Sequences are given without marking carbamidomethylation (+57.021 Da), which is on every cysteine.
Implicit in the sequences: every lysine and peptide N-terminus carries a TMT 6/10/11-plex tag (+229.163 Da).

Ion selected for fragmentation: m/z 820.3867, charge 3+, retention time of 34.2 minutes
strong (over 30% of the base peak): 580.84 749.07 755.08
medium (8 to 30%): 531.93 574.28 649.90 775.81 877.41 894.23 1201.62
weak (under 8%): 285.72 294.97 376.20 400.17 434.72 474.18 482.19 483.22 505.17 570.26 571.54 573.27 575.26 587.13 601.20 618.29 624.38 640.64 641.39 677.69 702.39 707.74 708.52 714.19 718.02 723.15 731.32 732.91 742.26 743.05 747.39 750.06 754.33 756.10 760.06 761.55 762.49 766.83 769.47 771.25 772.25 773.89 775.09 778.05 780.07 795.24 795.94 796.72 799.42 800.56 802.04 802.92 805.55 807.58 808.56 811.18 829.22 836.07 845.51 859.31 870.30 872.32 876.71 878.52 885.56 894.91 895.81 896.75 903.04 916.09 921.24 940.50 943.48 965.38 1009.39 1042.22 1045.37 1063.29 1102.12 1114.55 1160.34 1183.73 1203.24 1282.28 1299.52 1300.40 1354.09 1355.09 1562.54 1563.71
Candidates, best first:
  LPQSSSSES[Phospho]SPPS[Phospho]PQPTK - 0.80
  LPQSSSSESS[Phospho]PPS[Phospho]PQPTK - 0.10
Too few site-determining ions to place the modification firmly.
From protein: Serine/arginine repetitive matrix protein 2 (SRRM2, Q9UQ35)
Organism: Homo sapiens
Precursor neutral mass: 2458.138 Da
Interpreted peaks for the first candidate: [(376.20, "y1"), (400.17, "y5^2"), (434.72, "y6-H3PO4^2"), (531.93, "y8-H3PO4^2 or y7^2"), (574.28, "y3"), (580.84, "y8^2"), (601.20, "b10-H3PO4^2"), (624.38, "y9^2"), (649.90, "b11-H3PO4^2"), (707.74, "y10^2"), (723.15, "y11-H3PO4^2"), (742.26, "b5"), (766.83, "y12-H3PO4^2"), (799.42, "y5"), (829.22, "b6"), (894.23, "b15-H3PO4^2 or y14-NH3^2"), (1063.29, "y7"), (1299.52, "b10"), (1300.40, "b10 iso1"), (1562.54, "b13-H3PO4")]

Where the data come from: Sample organism: Homo sapiens. Sample details: strain: HEK293T; material: cells; extract: phosphopeptide enrichment (Fe-NTA); fraction: 4. The peptides come from proteins digested with trypsin. Instrument: Orbitrap Fusion Lumos; fragmentation: CID. The fragment scans are low resolution (about ±0.5 m/z).